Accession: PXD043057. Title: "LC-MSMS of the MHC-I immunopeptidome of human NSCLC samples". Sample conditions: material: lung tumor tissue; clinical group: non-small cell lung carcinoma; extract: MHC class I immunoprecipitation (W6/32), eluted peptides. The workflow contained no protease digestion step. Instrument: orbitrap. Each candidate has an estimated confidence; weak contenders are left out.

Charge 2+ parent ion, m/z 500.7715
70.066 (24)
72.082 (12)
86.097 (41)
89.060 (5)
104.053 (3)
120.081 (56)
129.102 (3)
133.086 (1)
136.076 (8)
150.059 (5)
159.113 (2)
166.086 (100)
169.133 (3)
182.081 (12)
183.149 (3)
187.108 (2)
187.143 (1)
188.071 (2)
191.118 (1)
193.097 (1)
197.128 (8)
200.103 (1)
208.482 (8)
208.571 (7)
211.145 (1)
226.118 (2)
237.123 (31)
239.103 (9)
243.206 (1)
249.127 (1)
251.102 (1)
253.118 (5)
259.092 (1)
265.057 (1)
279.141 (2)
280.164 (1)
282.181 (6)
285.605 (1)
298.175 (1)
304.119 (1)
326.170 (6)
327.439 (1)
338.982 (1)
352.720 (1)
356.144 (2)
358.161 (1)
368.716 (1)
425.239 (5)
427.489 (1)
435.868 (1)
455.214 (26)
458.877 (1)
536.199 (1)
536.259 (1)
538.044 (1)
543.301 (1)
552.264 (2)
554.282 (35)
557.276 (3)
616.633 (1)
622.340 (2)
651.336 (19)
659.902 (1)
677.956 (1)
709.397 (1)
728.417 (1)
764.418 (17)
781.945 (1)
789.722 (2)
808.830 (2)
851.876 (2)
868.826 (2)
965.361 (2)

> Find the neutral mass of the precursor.
999.528 Da, found by subtracting 1.00728 from the m/z and multiplying the difference by 2.

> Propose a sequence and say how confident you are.
  VPVEEPIAF [confident, 99%]

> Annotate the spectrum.
70.066 P immonium
72.082 V immonium
86.097 L/I immonium
120.081 F immonium
166.086 y1
169.133 a2
183.149 internal PI-28
197.128 b2
211.145 internal PI
237.123 y2
259.092 internal EE
282.181 internal PIA
326.170 internal PVE
356.144 internal EEP
358.161 internal VEE
425.239 b4
455.214 internal PVEE
552.264 internal PVEEP
554.282 b5
651.336 b6
764.418 b7

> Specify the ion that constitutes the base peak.
That's y1 at m/z 166.086, in other words the last residue (F), charge 1+.

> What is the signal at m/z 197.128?
That's b2 at m/z 197.128, in other words the first 2 residues (VP), charge 1+.